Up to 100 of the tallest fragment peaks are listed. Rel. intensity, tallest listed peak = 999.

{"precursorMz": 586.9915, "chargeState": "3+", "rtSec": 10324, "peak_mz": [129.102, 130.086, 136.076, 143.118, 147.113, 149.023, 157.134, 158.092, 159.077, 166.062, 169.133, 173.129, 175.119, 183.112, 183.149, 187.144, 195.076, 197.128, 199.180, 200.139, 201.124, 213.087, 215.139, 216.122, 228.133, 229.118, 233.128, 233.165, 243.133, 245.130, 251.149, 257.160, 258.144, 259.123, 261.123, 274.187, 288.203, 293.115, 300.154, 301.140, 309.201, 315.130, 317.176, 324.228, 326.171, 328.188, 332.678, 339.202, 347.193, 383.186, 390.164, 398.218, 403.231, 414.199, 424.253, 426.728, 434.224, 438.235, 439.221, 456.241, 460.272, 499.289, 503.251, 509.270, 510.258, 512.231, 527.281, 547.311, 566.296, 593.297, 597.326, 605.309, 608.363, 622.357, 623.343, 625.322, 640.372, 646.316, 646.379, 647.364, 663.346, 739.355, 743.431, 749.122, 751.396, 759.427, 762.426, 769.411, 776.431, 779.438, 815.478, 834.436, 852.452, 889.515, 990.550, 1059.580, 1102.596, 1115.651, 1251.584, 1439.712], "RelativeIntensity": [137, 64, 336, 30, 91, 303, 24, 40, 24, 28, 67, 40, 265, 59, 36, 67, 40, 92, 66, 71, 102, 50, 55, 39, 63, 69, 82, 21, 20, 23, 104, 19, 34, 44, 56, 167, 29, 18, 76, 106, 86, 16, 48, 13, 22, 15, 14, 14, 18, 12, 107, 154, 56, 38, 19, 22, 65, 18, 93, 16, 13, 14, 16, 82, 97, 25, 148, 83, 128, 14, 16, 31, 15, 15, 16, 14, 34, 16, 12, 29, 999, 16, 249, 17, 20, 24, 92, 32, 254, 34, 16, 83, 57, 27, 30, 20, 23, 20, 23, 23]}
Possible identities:
1. QVIDAIETILPYEVR	confident
Elemental formula: C80H131N19O25
Monoisotopic mass: 1757.9564 Da
Share of listed intensity explained: 58%
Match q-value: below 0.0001
Protein match: Phospholipid scramblase (A0A5K4FA55)
Measured neutral mass: 1757.953 Da
Order not shown by the fragments: Q1-V2, I3-D4
Interpreted peaks:
ion	m/z
immonium Y	136.08
y1-NH3	158.09
y1	175.12
TI-CO internal	187.14
TI-H2O internal	197.13
a2	200.14
ID-CO internal	201.12
TI internal	215.14
b2	228.13
ID internal	229.12
PY-CO internal	233.13
IE internal	243.13
y2-NH3	257.16
PY internal	261.12
y2	274.19
YE internal	293.12
IDA internal	300.15
ILP internal	324.23
VID internal	328.19
PYE internal	390.16
y3	403.23
b4-H2O	438.24
b4-NH3	439.22
b4	456.24
a5	499.29
LPYE internal	503.25
b5-H2O	509.27
b5-NH3	510.26
b5	527.28
y4	566.30
b6-H2O	622.36
b6-NH3	623.34
b6	640.37
y5-NH3	646.32
y5	663.35
b7-H2O	751.40
b7	769.41
y6	776.43
b8-H2O	852.45
y7	889.52
y8	990.55

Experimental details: organism=Schistosoma mansoni. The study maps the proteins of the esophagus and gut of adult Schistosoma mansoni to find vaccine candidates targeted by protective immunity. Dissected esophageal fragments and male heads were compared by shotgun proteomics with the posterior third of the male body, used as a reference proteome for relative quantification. Experimental condition: material: male head; time: adult, 45 days after mouse infection; sex: male. Proteins were proteolysed with trypsin.